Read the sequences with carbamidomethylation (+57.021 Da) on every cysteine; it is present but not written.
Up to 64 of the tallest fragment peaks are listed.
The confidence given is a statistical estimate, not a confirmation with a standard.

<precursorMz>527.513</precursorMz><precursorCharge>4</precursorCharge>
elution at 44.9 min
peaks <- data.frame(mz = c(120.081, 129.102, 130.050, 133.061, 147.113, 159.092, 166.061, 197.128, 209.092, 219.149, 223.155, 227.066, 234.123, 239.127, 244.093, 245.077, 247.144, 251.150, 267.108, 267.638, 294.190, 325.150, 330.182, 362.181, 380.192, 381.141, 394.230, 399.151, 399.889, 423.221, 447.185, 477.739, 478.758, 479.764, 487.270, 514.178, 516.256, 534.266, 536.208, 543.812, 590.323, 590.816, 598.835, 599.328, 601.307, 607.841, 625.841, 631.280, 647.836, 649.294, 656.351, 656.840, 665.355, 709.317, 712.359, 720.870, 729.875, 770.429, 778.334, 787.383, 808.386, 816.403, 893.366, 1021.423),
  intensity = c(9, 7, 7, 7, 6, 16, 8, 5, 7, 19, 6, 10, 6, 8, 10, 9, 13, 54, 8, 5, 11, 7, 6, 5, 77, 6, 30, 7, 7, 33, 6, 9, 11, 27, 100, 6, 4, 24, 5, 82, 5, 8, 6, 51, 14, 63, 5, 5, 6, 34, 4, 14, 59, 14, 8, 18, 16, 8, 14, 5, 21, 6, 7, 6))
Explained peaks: y1-H2O 129.102, y1 147.113, immonium W 159.092, a2 223.155, int DE-H2O 227.066, b4++ 239.127, int DQ 244.093, int DE 245.077, b2 251.150, int HE 267.108, b5++ 267.638, y4++ 294.190, b6++ 325.150, b3-H2O 362.181, b3 380.192, y6++ 394.230, int EPGD 399.151, b8++ 447.185, y7-NH3++ 478.758, y7++ 487.270, int PGDED 514.178, b5-H2O 516.256, b5 534.266, y8++ 543.812, y9-H2O++ 598.835, y9-NH3++ 599.328, y9++ 607.841, b6-H2O 631.280, b6 649.294, y10-H2O++ 656.351, y10-NH3++ 656.840, y10++ 665.355, y11-H2O++ 720.870, y11++ 729.875, y6-NH3 770.429, b7 778.334, y12++ 787.383, b8 893.366, b9 1021.423
First choice: LHEPGDEDQLWAERRQK 99%
Modifications: none
Molecular formula: C90H139N29O30
Theoretical neutral mass: 2106.0243 Da
Share of listed intensity explained: 76%
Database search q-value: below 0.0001
Organism: Trichoplusia ni

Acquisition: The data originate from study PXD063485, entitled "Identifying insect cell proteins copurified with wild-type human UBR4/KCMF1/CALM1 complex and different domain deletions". Species: Trichoplusia ni. Conditions of this sample: strain: High Five cells; material: purified recombinant human UBR4/KCMF1/CALM1 complex with copurified insect proteins; extract: HisTrap affinity and size-exclusion purification. Protease for the digest: trypsin. The peptide ions were fragmented by HCD; the mass spectrometer was Orbitrap Exploris 480.